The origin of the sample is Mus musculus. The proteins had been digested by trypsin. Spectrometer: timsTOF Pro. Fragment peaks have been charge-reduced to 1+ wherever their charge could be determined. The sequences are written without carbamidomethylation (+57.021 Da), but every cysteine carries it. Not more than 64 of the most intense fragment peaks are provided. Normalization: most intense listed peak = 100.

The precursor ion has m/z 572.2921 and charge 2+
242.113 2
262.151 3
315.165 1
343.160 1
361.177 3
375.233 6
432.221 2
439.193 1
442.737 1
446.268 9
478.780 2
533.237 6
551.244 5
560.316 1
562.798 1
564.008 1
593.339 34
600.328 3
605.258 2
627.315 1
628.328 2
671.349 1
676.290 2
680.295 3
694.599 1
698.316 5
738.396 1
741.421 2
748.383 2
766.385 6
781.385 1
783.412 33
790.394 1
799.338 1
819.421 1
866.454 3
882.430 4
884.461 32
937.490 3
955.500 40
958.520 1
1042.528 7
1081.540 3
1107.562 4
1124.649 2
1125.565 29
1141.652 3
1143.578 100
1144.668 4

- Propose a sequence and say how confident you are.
  TSATW(kyn)FALSR
Assignment confidence: 90%

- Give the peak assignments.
  242.11 b3-H2O
262.15 y2
343.16 b4-H2O
361.18 b4
375.23 y3
439.19 int. TW(kyn)F
442.74 y7 2+
446.27 y4
533.24 b5-H2O
551.24 b5
593.34 y5
680.30 b6-H2O
698.32 b6
766.39 y6-NH3
783.41 y6
866.45 y7-H2O
882.43 b8
884.46 y7
937.49 y8-H2O
955.50 y8
1042.53 y9
1143.58 prec